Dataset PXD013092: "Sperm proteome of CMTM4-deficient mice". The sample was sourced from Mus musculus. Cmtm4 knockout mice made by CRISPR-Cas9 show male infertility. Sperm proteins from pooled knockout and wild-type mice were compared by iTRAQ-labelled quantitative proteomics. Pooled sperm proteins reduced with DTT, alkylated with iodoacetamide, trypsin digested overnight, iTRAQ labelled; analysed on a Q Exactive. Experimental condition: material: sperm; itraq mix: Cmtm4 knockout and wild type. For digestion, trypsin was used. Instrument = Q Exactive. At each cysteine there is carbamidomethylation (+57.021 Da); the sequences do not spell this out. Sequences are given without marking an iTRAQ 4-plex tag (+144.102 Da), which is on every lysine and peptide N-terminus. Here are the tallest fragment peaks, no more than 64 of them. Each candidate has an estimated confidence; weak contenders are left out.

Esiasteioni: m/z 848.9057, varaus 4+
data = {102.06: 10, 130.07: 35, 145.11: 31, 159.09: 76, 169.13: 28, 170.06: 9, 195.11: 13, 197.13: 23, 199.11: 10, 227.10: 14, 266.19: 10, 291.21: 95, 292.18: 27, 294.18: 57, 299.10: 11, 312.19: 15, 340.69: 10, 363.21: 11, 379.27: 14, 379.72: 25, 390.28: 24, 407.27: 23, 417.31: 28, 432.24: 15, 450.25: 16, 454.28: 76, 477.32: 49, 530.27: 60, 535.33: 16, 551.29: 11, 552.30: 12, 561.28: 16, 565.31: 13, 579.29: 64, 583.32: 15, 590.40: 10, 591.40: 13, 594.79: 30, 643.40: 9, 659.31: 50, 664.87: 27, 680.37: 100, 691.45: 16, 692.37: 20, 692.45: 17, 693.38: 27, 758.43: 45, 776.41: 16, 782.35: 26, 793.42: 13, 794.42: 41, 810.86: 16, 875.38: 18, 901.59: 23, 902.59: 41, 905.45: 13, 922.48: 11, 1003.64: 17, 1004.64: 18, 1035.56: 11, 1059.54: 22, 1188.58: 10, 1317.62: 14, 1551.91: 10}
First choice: KPEDWDEEMDGEWEPPVIQNPEYK
Match probability: 0.99
Mods: only the fixed ones
Elemental formula: C144[13C]9H222N33[15N]3O49S
Theoretical neutral mass: 3391.5920 Da
Bonds covered: 17 of 23
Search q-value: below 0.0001
Protein: Calreticulin (Calr, P14211)
Position in protein: 249-272
Taxon: Mus musculus
Precursor neutral mass: 3391.594 Da
Ions assigned:
y1 +K 291.21
y2 +Y 454.28
y3 +E 583.32
y4 +P 680.37
y4^2+ 340.69
y5 +N 794.42
y6 +Q 922.48
y7 +I 1035.56
y10^2+ +PPV 664.87
b1 +K 417.31
b3 +PE 643.40
b4 +D 758.43
b4^2+ 379.72
b6 +WD 1059.54
b6^2+ 530.27
b7 +E 1188.58
b7^2+ 594.79
b8 +E 1317.62
b8^2+ 659.31
b10^2+ +MD 782.35
b11^2+ +G 810.86
b12^2+ +E 875.38
y3-18 565.31
y5-18 776.41
y6-17 905.45
internal PV-28 169.13
internal PP 195.11
internal PV 197.13
internal PE-28 199.11
internal PE 227.10
internal PPV 294.18
internal PPVI 407.27
internal PPVIQ 535.33
Imm-E 102.06
Imm-W 159.09
whole tag 145.11